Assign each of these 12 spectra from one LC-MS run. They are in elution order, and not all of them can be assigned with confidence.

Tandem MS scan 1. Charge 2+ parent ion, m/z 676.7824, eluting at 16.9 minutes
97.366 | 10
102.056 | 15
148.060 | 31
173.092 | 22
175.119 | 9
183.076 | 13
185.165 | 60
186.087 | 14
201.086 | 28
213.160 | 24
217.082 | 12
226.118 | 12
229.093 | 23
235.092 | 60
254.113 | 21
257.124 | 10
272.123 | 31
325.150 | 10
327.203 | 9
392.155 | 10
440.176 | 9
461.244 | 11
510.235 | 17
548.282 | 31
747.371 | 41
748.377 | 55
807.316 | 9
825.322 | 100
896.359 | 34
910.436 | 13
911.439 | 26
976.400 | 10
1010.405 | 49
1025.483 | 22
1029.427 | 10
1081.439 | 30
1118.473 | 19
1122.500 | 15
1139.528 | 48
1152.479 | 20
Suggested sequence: EAAANAPAEEAASE plus a sodium ion in place of a proton (+21.982 Da), site not determined (very likely, 90%)
Peak labels: 825.322 = y8, 235.092 = y2, 1010.405 = y10, 896.359 = y9, 272.123 = b3, 148.060 = y1, 1081.439 = y11, 201.086 = b2, 173.092 = a2, 254.113 = b3-18, 1152.479 = y12, 1118.473 = b12, 510.235 = b6-18, 102.056 = a1, 186.087 = AN internal, 183.076 = b2-18, 217.082 = y2-18, 976.400 = b10, 325.150 = b4-18, 1029.427 = b11-18, 257.124 = AAN internal, 807.316 = y8-18, 440.176 = b5-17

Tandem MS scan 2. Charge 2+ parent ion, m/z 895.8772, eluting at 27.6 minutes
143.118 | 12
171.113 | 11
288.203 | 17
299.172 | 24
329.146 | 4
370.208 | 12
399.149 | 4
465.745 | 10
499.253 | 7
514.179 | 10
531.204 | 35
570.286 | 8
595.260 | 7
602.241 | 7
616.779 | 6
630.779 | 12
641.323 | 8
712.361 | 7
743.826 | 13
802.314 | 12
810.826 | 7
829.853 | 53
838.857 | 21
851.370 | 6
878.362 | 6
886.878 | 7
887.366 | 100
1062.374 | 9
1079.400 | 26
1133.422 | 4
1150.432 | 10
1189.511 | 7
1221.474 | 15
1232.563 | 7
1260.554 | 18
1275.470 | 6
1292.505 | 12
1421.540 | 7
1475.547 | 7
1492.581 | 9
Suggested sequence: AVQAEAAAPAEAAAPEGDN plus a calcium ion in place of two protons (+37.947 Da), site not determined (very likely, 90%)
Peak labels: 887.366 = parent-17(2+), 531.204 = y5, 1079.400 = y11, 299.172 = b3, 1260.554 = b14, 1221.474 = y13, 143.118 = a2, 370.208 = b4, 1292.505 = y14, 171.113 = b2, 514.179 = y5-17, 1150.432 = y12, 1062.374 = y11-17, 1492.581 = y16, 570.286 = b6, 641.323 = b7, 1189.511 = b13, 712.361 = b8, 602.241 = y6, 886.878 = parent-18(2+), 1232.563 = a14, 1475.547 = y16-17, 1421.540 = y15, 499.253 = b5, 1275.470 = y14-17, 329.146 = QAE internal, 399.149 = PEGD internal

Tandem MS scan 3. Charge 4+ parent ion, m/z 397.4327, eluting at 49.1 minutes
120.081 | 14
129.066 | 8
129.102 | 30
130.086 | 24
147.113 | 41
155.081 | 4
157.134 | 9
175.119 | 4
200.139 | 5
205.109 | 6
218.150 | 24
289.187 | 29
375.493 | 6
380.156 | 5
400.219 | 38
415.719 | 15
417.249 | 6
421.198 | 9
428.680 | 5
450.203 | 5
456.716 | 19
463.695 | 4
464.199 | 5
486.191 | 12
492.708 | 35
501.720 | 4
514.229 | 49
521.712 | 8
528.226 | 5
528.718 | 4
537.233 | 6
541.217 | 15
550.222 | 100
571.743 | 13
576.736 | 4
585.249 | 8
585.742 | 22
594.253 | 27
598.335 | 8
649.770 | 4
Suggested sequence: GATNAVFGLDDAQAAK with a calcium ion in place of two protons (+37.947 Da); the site is not settled (toss-up, 40%)
Peak labels: 147.113 = y1, 400.219 = y4-17, 129.102 = y1-18, 289.187 = y3, 130.086 = y1-17, 218.150 = y2, 120.081 = Imm-F, 129.066 = b2, 417.249 = y4, 537.233 = y10(2+), 528.226 = y10-18(2+), 200.139 = y2-18, 463.695 = y9(2+), 528.718 = y10-17(2+)

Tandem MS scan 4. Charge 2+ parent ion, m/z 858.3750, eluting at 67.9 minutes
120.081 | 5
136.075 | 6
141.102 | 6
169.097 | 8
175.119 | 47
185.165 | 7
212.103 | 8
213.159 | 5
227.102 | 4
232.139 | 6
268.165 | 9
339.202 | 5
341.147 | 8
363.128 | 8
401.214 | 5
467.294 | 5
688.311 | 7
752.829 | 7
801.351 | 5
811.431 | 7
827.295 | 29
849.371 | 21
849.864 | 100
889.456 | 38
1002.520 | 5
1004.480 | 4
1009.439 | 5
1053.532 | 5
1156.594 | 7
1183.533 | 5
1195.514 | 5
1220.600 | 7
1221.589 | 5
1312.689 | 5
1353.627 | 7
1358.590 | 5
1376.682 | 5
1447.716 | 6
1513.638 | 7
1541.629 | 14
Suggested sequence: NPEYWDAANVVMER and a sodium ion in place of a proton (+21.982 Da), position not fixed by the fragments (toss-up, 40%)
Peak labels: 849.864 = parent-17(2+), 175.119 = y1, 889.456 = y8, 827.295 = b6, 849.371 = parent-18(2+), 1541.629 = b13, 212.103 = b2, 363.128 = b3, 752.829 = y12(2+), 1353.627 = y11, 1513.638 = a13, 136.075 = Imm-Y, 801.351 = y13(2+), 1004.480 = y9

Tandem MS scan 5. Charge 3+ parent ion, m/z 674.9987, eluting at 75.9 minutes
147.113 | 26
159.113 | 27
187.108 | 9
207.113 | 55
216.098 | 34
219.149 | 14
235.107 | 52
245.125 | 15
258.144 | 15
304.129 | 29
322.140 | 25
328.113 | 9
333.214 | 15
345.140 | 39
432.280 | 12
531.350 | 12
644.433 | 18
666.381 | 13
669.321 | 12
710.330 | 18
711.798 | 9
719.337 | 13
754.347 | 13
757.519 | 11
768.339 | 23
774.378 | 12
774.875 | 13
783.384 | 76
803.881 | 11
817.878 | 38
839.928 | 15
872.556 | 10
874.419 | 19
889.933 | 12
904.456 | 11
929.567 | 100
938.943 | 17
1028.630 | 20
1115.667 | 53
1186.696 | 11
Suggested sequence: TNELPGLPGNNNYLVLEK plus a calcium ion in place of two protons (+37.947 Da), site not determined (toss-up, 40%)
Peak labels: 783.384 = y14(2+), 345.140 = b3, 216.098 = b2, 147.113 = y1, 839.928 = y15(2+), 774.875 = y14-17(2+), 774.378 = y14-18(2+), 669.321 = parent-17(3+), 904.456 = y16(2+), 328.113 = b3-17

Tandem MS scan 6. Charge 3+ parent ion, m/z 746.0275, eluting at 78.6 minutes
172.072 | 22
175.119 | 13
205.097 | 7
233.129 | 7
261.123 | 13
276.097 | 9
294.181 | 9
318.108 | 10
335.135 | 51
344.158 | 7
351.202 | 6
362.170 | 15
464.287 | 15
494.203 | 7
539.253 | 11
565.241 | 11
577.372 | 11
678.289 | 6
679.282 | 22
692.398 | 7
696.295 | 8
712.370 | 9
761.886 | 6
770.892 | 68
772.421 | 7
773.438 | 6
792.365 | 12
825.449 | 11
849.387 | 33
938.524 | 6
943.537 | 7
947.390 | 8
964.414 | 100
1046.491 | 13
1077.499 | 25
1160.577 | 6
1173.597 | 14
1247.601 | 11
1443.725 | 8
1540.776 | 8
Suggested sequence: NGYPYTPPVGLIN[+0.9840]GLNASCER (very likely, 90%)
Peak labels: 964.414 = y9, 770.892 = y15(2+), 335.135 = b3, 849.387 = y8, 1077.499 = y10, 679.282 = y6, 172.072 = b2, 362.170 = PYT internal, 464.287 = PPVGL internal, 1046.491 = b10, 261.123 = YP internal, 175.119 = y1, 792.365 = y7, 565.241 = y5, 1247.601 = y12, 539.253 = y10(2+), 577.372 = PPVGLI internal, 318.108 = b3-17, 294.181 = PPV internal, 1443.725 = y14, 696.295 = b6, 1540.776 = y15, 947.390 = y9-17, 233.129 = YP-28 internal, 494.203 = y4, 344.158 = PYT-18 internal, 761.886 = y15-18(2+), 351.202 = PPVG internal, 678.289 = b6-18

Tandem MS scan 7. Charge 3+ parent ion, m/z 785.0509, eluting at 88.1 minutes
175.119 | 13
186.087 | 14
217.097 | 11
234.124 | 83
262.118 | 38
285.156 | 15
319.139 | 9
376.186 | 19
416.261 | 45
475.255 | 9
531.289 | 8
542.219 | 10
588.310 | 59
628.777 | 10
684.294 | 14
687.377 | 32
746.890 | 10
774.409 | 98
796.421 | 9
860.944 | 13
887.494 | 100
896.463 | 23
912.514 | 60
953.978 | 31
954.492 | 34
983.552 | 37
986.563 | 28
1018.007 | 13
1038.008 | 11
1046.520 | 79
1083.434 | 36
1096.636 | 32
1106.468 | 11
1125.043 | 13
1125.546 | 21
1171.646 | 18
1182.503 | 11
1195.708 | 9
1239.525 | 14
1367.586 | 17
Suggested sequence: NFGQDAEVAEVGQVLSVGDGIAR + a sodium ion in place of a proton (+21.982 Da) (site open) (very likely, 90%)
Peak labels: 887.494 = y9, 774.409 = y8, 234.124 = a2, 1046.520 = y21(2+), 588.310 = y6, 416.261 = y4, 262.118 = b2, 1083.434 = b10, 687.377 = y7, 953.978 = y19(2+), 986.563 = y10, 896.463 = y18(2+), 1171.646 = y12, 1367.586 = b13, 285.156 = VGQ internal, 1239.525 = b12, 186.087 = GQ internal, 860.944 = y17(2+), 1018.007 = y20(2+), 175.119 = y1, 1182.503 = b11, 1038.008 = y21-17(2+), 746.890 = y15(2+), 796.421 = y16(2+), 319.139 = b3, 531.289 = y5

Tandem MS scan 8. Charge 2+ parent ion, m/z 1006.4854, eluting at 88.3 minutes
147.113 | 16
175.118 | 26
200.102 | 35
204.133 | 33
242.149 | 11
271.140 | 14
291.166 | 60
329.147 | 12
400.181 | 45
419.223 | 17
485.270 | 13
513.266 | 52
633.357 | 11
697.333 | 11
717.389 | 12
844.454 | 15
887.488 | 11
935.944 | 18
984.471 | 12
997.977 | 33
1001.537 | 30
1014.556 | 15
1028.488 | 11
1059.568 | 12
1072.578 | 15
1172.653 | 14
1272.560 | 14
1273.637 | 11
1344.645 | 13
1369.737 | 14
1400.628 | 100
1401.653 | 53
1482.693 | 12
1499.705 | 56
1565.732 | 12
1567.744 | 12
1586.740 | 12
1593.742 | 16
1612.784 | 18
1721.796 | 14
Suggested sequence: AAGAEIVGAEDLMETIQSGK with a sodium ion in place of a proton (+21.982 Da) (unlocalised) (very likely, 90%)
Peak labels: 1400.628 = y13, 291.166 = y3, 1499.705 = y14, 513.266 = b6, 400.181 = b5, 200.102 = b3, 204.133 = y2, 997.977 = parent-17(2+), 1612.784 = y15, 419.223 = y4, 1593.742 = b16, 147.113 = y1, 1721.796 = b17, 1272.560 = y11, 271.140 = b4, 485.270 = a6, 329.147 = AGAE internal, 984.471 = b11, 633.357 = y6, 242.149 = IQ internal

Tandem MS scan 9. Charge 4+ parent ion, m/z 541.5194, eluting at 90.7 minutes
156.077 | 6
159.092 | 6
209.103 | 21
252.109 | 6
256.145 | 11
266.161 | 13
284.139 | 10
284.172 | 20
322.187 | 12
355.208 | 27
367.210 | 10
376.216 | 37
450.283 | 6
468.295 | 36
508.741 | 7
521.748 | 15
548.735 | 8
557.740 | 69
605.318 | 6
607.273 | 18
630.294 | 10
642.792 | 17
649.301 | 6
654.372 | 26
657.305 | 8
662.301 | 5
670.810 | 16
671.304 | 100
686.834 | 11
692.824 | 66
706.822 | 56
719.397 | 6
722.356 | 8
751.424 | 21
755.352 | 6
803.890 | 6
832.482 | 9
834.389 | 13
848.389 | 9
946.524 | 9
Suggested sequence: TGVEGLYAIGDVAGAPWLAHK + a calcium ion in place of two protons (+37.947 Da) (site open) (toss-up, 40%)
Peak labels: 376.216 = y6(2+), 468.295 = y4, 355.208 = y3, 654.372 = y5, 751.424 = y6, 284.172 = y2, 266.161 = y2-18, 322.187 = LAH internal, 686.834 = y13(2+), 630.294 = y12(2+), 722.356 = y14(2+), 159.092 = Imm-W, 605.318 = PWLAH internal, 803.890 = y15(2+), 450.283 = y4-18

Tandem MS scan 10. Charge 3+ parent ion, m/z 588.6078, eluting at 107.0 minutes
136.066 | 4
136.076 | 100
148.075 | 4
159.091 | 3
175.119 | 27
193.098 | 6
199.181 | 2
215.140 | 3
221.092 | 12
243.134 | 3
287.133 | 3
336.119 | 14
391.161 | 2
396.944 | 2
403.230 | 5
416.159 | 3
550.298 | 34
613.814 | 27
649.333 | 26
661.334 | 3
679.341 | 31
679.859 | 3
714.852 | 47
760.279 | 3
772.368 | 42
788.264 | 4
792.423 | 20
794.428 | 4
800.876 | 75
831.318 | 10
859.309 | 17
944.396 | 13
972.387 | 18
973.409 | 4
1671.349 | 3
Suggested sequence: none found

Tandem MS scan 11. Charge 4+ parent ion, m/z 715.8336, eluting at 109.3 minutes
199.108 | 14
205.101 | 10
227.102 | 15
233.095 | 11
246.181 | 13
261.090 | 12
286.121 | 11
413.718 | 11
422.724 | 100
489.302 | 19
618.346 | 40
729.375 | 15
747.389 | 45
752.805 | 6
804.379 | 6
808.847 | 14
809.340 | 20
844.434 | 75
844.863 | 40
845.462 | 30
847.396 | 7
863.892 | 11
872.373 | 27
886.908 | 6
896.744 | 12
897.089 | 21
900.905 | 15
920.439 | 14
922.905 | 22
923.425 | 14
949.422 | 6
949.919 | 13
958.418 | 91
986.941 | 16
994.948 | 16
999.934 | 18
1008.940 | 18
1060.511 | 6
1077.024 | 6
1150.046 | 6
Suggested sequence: ATMEEFEALLNESLAIDTPEEGSVVK plus a calcium ion in place of two protons (+37.947 Da), site not determined (toss-up, 40%)
Peak labels: 422.724 = y8(2+), 844.434 = y8, 747.389 = y7, 618.346 = y6, 489.302 = y5, 227.102 = PE internal, 729.375 = y7-18, 199.108 = TP internal, 246.181 = y2, 261.090 = ME internal, 413.718 = y8-18(2+), 286.121 = b3-18, 233.095 = TM internal, 205.101 = TM-28 internal, 1060.511 = y10, 1150.046 = y21(2+)

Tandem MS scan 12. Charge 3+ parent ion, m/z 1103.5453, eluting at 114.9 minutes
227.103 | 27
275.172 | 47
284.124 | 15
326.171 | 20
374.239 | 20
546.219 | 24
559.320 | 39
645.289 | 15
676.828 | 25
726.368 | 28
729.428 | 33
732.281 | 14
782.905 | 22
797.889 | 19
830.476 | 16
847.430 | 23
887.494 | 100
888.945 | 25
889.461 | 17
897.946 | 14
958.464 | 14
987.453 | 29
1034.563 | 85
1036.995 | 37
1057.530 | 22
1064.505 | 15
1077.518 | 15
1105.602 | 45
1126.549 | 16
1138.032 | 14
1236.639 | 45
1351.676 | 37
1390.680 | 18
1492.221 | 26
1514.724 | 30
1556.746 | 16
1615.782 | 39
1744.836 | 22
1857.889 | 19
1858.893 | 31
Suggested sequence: VPEGFDAN[+0.9840]LIVSHALETYDMAFGTGLGQVAGK (very likely, 90%)
Peak labels: 887.494 = y10, 1034.563 = y11, 275.172 = y3, 1105.602 = y12, 1236.639 = y13, 559.320 = y6, 1615.782 = y16, 1351.676 = y14, 1036.995 = b19(2+), 729.428 = y8, 1858.893 = y18 isotope, 1514.724 = y15, 726.368 = b14(2+), 227.103 = PE internal, 1492.221 = y29(2+), 888.945 = b17-18(2+), 546.219 = PEGFD internal, 847.430 = b16(2+), 1744.836 = y17, 782.905 = b15(2+), 1057.530 = b10, 374.239 = y4, 326.171 = b3, 1857.889 = y18, 830.476 = y9, 1126.549 = y22(2+), 1556.746 = y30(2+), 284.124 = PEG internal, 645.289 = b6, 897.946 = b17(2+), 1138.032 = b21(2+)

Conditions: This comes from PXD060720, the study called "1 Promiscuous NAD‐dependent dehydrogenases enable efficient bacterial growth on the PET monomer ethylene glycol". Origin (species): Paracoccus denitrificans SD1. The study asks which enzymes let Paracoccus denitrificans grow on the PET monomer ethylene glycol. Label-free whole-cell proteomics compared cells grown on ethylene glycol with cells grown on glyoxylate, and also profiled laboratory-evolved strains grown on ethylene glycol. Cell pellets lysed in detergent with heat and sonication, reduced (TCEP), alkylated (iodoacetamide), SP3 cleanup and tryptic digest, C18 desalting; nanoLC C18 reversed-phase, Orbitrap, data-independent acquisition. Experimental condition: material: cells. The peptides come from proteins digested with trypsin. MS2 spectra: HCD, acquired on Orbitrap Exploris 480.